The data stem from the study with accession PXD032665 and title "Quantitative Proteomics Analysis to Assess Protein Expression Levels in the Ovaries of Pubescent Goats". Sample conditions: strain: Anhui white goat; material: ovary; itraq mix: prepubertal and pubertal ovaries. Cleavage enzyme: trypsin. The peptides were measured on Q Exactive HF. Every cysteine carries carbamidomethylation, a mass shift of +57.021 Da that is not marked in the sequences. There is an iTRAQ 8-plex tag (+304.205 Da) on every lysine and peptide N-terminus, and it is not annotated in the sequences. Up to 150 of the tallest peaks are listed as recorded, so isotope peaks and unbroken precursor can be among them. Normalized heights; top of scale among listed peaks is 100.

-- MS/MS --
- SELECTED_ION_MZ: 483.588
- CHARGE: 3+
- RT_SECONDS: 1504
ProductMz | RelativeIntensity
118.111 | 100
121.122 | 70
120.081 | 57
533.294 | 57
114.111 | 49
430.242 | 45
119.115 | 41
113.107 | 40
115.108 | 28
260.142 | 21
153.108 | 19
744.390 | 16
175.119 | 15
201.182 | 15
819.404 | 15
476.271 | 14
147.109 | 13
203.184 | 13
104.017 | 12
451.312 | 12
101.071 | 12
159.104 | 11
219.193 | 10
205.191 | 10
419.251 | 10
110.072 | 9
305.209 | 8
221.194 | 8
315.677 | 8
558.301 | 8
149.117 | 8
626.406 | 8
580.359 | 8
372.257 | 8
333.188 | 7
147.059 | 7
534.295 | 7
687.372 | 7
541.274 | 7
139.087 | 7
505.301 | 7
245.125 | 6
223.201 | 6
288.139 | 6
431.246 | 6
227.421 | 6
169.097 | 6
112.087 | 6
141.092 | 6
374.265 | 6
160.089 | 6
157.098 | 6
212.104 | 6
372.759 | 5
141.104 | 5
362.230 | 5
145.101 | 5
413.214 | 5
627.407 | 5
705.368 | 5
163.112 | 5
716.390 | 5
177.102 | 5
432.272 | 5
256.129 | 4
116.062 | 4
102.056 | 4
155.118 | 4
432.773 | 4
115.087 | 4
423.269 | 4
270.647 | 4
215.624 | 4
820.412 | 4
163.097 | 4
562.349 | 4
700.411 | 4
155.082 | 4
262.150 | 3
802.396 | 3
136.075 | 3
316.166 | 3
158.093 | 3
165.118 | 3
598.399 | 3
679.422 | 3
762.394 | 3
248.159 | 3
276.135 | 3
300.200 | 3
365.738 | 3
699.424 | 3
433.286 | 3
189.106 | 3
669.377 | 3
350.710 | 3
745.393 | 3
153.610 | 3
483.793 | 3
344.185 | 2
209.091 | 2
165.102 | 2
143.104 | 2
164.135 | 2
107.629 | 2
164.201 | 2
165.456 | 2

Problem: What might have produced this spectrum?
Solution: GGGGPGGFQPASR
Probability: 0.99

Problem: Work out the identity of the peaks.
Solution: y1 (175.119), y2 (262.150), y3 (333.188), y4 (430.242), y4^2 (215.624), y5 (558.301), y6 (705.368), y7 (762.394), y8 (819.404), b1 (362.230), b2 (419.251), b3 (476.271), b4 (533.294), b6 (687.372), b7 (744.390), y1-NH3 (158.093), y2-NH3 (245.125), y3-NH3 (316.166), y4-NH3 (413.214), y5-NH3 (541.274), y5-H2O^2 (270.647), y6-H2O^2 (344.185), y8-NH3 (802.396), a4 (505.301), internal GGP (212.104), internal PAS (256.129), immonium Q (101.071), immonium R-NH3 (112.087), reporter ion (113.107), reporter ion (114.111), reporter ion (115.108), reporter ion (118.111), reporter ion (119.115), reporter ion (121.122), y4 isotope (431.246), b4 isotope (534.295), b7 isotope (745.393), y8 isotope (820.412)

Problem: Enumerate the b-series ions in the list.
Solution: b1, b2, b3, b4, b6 and b7.

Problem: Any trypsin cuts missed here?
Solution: None present.

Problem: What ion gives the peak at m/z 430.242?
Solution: Identity of m/z 430.242: y4 - the last 4 residues (PASR), charge 1+.

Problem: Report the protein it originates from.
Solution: Purine rich element binding protein A (A0A8C2PBC6), residues 185 to 197 (not unique: other genes encoding it, 1).